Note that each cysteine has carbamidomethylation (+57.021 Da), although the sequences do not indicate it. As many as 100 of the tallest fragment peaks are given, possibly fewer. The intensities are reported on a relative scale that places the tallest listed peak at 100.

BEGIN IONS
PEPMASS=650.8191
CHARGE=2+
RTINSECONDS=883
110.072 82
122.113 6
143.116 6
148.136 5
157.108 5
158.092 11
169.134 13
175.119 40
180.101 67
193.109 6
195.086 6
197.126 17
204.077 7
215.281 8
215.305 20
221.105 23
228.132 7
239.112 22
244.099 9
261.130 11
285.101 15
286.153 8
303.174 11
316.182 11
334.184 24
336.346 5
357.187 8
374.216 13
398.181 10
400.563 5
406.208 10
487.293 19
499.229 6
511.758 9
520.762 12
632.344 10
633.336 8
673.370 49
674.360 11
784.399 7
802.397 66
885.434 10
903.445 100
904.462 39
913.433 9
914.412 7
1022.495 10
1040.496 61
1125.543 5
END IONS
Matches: {"LM(+15.99)HTEGEIAGAR": 0.99}
Mods: oxidation on M2 | Theoretical neutral mass: 1299.6241 Da | Precursor error: -0.4 ppm | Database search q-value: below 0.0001 | Source protein: Putative L-lactate dehydrogenase (lldD, P9WND5) | Protein positions: 114-125 | Species: Mycobacterium tuberculosis | Order not fixed by the main ion series: L1-M2, G6-E7, G10-A11
Fragment ions:
175.119  y1
303.174  y3
374.216  y4
487.293  y5
673.370  y7
802.397  y8
903.445  y9
1040.496  y10
520.762  y10^2
261.130  b2
398.181  b3
499.229  b4
157.108  y1-H2O
158.092  y1-NH3
286.153  y3-NH3
357.187  y4-NH3
784.399  y8-H2O
885.434  y9-H2O
1022.495  y10-H2O
511.758  y10-H2O^2
197.126  b2-CH4SO
334.184  b3-CH4SO
239.112  internal-HT
285.101  internal-M(+15.99)H
110.072  immonium H

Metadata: The sample derives from Mycobacterium tuberculosis. Proteogenomic and multi-omics characterisation of Mycobacterium tuberculosis strain RUS_B0, a representative of the Beijing B0/W148 cluster, compared with reference strain H37Rv. Label-free proteomics of cultured cells was combined with genome and RNA-seq data to find expression differences, correct gene start sites and identify new genes; the H37Rv proteome came from a separate dataset. Cells grown statically in Middlebrook 7H9 with OADC, bead-beating lysis, SDS/DTT, 1D SDS-PAGE, in-gel trypsin digestion (fractionated or total load), C18 cleanup; nano-LC C18 with Q Exactive HF, data-dependent top-25 HCD. Conditions of this sample: material: cells; medium: Middlebrook 7H9 with OADC; extract: whole-cell lysate, in-gel trypsin digest. Digestion of the proteins employed trypsin.